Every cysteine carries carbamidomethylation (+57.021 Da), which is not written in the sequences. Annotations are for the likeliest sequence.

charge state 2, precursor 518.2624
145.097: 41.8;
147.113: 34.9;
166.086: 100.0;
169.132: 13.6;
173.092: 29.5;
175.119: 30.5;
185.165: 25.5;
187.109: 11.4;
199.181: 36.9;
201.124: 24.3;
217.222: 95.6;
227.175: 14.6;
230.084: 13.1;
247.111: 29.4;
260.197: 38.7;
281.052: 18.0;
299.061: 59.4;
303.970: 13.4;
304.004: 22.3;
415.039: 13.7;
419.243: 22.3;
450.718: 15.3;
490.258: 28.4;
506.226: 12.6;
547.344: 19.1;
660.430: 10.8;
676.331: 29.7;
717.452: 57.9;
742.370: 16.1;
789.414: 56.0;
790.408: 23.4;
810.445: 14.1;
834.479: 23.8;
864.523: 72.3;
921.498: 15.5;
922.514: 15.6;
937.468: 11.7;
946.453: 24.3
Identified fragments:
* 147.113 = y1+
* 247.111 = b2+
* 260.197 = y2+
* 676.331 = y5+
* 789.414 = y6+
Match: VM(ox)IWDDLK, firm, 99%
Modifications: oxidation on M2
Measured neutral mass: 1034.510 Da

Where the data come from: Origin (species): Bos taurus. Conditions of this sample: material: testes parenchyma. The protein sample was treated with trypsin for digestion. The mass spectrometer used was Q Exactive, with HCD as the fragmentation method.